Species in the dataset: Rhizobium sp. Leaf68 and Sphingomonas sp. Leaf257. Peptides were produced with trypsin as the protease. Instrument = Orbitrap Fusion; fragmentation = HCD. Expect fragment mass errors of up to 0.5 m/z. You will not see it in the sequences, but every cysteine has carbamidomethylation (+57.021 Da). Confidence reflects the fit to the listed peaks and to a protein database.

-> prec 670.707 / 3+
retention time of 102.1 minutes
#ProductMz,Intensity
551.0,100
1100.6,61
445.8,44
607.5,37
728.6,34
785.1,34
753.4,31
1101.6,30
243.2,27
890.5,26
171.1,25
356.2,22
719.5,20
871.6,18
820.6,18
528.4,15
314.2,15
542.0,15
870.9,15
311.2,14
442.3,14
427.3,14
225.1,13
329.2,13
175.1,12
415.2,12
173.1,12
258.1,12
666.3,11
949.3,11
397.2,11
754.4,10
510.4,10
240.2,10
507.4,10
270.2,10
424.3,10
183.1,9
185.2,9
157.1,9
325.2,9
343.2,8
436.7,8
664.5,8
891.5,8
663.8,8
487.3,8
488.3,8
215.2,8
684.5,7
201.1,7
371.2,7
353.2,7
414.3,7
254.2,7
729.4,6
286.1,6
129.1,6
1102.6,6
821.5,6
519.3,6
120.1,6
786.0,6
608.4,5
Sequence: IGVTAIELLPIHSFTQDR - firm
Modifications: none
Formula: C91H148N24O27
Theoretical neutral mass: 2009.0946 Da
Explained intensity: 62%
Backbone bonds with an ion: 14 of 17
Observed mass: 2009.099 Da
Residues whose order the peaks leave open: P10-I11, T15-D17
Assigned peaks:
mz,ion
551.0,y9^2
1100.6,y9
445.8,y7^2
607.5,y10^2
728.6,y12^2
785.1,y13^2
753.4,y6
1101.6,y9 iso1
890.5,y7
171.1,b2
719.5,y12-18^2
820.6,y14^2
870.9,y15^2
442.3,b5
175.1,y1
666.3,y5
949.3,y17^2
754.4,y6 iso1
270.2,b3
424.3,b5-18
157.1,y1-18
891.5,y7 iso1
684.5,b7
371.2,b4
353.2,b4-18
414.3,a5
519.3,y4
120.1,F immonium